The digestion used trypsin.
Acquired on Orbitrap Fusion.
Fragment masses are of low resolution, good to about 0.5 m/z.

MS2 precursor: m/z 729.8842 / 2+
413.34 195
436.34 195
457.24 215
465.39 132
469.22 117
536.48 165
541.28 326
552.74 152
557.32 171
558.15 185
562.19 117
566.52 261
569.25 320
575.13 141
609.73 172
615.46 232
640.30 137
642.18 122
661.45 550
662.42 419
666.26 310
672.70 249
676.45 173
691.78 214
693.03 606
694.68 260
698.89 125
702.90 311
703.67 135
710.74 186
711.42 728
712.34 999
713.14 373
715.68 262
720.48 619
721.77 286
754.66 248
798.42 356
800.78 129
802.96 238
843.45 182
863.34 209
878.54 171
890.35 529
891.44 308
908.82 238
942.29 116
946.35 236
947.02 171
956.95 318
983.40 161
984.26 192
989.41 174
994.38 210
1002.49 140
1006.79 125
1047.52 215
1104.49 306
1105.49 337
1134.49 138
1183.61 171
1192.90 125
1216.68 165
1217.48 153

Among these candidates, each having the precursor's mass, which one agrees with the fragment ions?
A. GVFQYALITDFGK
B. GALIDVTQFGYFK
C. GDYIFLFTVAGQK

Candidate B, GALIDVTQFGYFK. The b and y ions that match come to 1 for A, 12 for B and 2 for C.

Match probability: 99%
Marked peaks:
457.24	y3
552.74	y9++
569.25	b6
661.45	y5
798.42	b8
890.35	y7
891.44	y7 isotope
989.41	y8
1002.49	b10
1104.49	y9